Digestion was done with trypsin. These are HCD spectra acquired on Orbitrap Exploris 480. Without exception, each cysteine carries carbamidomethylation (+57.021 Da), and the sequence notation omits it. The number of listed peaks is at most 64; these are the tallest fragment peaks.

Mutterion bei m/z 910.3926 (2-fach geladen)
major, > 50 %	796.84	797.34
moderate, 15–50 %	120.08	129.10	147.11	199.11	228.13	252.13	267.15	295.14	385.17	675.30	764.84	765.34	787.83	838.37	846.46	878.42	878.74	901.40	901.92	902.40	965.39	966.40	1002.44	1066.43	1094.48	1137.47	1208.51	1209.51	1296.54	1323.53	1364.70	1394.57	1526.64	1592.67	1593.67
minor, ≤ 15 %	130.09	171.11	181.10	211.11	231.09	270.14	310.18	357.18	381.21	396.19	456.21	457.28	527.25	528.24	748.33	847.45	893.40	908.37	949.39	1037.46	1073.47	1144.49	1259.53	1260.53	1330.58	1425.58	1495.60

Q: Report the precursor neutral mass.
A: Evaluating 2 × (m/z − 1.00728) gives 1818.771 Da.

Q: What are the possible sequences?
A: INPTADAATGCGYM(+15.99)AYK [probable, 90%]

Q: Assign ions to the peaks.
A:
147.11  y1 +K
310.18  y2 +Y
381.21  y3 +A
748.33  y6 +GYM(+15.99)
908.37  y7 +C
965.39  y8 +G
1066.43  y9 +T
1137.47  y10 +A
1208.51  y11 +A
1323.53  y12 +D
1394.57  y13 +A
1592.67  y15 +PT
796.84  y15 2+
228.13  b2 +IN
129.10  y1-H2O
130.09  y1-NH3
1002.44  y9-CH4SO
1073.47  y10-CH4SO
1259.53  y12-CH4SO
1330.58  y13-CH4SO
764.84  y15-CH4SO 2+
787.83  y15-H2O 2+
211.11  b2-NH3
901.40  p-H2O 2+
252.13  internal PTA-H2O
270.14  internal PTA
385.17  internal PTAD
456.21  internal PTADA
527.25  internal PTADAA
765.34  y15-CH4SO 2+ iso1
797.34  y15 2+ iso1
1260.53  y12-CH4SO iso1
1593.67  y15 iso1

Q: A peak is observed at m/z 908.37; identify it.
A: The annotation at m/z 908.37 is y7, which stands for the last 7 residues (CGYMAYK), charge 1+.

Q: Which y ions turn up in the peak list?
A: y1, y2, y3, y6, y7, y8, y9, y10, y11, y12, y13 and y15.